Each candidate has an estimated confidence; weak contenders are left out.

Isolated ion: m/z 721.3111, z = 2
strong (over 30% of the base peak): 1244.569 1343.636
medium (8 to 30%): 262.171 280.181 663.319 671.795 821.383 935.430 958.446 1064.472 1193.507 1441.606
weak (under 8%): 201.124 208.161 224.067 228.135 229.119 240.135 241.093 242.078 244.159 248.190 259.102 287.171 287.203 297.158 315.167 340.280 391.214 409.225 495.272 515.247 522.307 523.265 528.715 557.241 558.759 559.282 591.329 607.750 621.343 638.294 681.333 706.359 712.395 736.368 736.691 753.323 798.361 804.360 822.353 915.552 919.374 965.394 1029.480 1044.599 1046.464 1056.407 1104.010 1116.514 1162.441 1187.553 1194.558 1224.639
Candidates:
1) VGASAHDDS(+79.97)LEEK(+4.03) - 99%
Modifications: phosphorylation on S9 and a SILAC label on K13
Calculated mass: 1440.6072 Da
Mass error: +0.3 ppm
Intensity explained: 49%
Bonds covered: 9 of 12
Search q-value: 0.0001
Protein: Structure-specific endonuclease subunit SLX4 (SLX4, Q8IY92)
Protein positions: 279-291
Annotation: {"228.135": "b3", "262.171": "y2-H2O", "280.181": "y2", "287.171": "a4", "297.158": "b4-H2O", "315.167": "b4", "391.214": "y3-H2O", "409.225": "y3", "495.272": "a6", "515.247": "y9-H3PO4(2+)", "522.307": "y4", "523.265": "b6", "528.715": "y8(2+)", "558.759": "y10-H3PO4(2+)", "591.329": "y5-H3PO4", "607.750": "y10(2+)", "638.294": "b7", "706.359": "y6-H3PO4", "753.323": "b8", "821.383": "y7-H3PO4", "919.374": "y7", "935.430": "b10-H3PO4", "958.446": "y8-H3PO4", "1029.480": "y9-H3PO4", "1064.472": "b11-H3PO4", "1116.514": "y10-H3PO4", "1162.441": "b11", "1187.553": "y11-H3PO4", "1193.507": "b12-H3PO4", "1244.569": "y12-H3PO4"}

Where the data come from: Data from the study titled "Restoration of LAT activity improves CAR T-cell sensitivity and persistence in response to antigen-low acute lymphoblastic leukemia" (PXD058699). The biological material was derived from Homo sapiens. Digestion of the proteins employed trypsin. Spectrometer: Q Exactive HF-X. Peaks come from MaxQuant's processed lists, in which most multiply charged fragments are given as 1+.